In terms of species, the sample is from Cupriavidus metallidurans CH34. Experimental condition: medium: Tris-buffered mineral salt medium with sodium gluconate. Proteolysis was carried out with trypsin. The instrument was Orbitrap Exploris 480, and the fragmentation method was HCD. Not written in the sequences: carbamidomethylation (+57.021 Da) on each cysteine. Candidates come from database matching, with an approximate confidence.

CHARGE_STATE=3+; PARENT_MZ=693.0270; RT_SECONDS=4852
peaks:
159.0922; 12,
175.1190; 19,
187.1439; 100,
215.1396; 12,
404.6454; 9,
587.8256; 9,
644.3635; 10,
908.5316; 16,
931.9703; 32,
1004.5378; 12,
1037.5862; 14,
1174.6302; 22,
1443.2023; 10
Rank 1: TISSAQSDIHEHLAALVER [fairly high, 90%]
Precursor mass error: -0.4 ppm | Intensity explained: 84% | Bond coverage: 6 of 18 | Organism: Cupriavidus metallidurans | Measured neutral mass: 2076.059 Da
What each peak is: y1 = 175.1190, y8 = 908.5316, y9 = 1037.5862, y10 = 1174.6302, y10(2+) = 587.8256, y11(2+) = 644.3635, y17(2+) = 931.9703, b2 = 215.1396, a2 = 187.1439